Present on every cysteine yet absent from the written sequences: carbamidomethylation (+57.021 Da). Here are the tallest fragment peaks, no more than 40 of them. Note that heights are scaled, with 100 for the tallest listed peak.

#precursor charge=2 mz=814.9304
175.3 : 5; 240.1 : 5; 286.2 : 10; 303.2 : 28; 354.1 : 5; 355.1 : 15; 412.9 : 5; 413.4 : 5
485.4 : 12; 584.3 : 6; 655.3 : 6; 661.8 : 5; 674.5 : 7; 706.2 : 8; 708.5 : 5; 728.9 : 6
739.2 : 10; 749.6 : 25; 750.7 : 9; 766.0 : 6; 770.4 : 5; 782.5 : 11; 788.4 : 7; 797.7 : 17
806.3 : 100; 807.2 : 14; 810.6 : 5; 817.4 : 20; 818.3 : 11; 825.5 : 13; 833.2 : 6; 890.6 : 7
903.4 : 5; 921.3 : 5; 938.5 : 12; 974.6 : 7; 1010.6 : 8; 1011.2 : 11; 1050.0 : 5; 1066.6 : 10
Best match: RELQQAVLQMEQR, 0.99
Backbone bonds with an ion: 8 of 12; Protein: Nucleobindin-1 (Nucb1, Q02819); Taxon: Mus musculus; Residues whose order the peaks leave open: R1-E2, L3-Q5, M10-E11
Fragment ions: 175.3 (y1); 303.2 (y2); 903.4 (y7); 974.6 (y8); 286.2 (b2); 655.3 (b5); 825.5 (b7); 413.4 (b7(2+)); 938.5 (b8); 1066.6 (b9); 708.5 (b6-18); 806.3 (p-18(2+))

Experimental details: Species sampled: Mus musculus. Conditions of this sample: material: oncogene-expressing (E1A, HRas G12V) mouse embryonic fibroblasts; genotype: Rnf144b knockdown (shRNA); medium: DMEM with 10% FBS. Protease: trypsin. These are HCD spectra acquired on Orbitrap Eclipse. Low-resolution MS/MS; allow 0.5 m/z on fragment masses.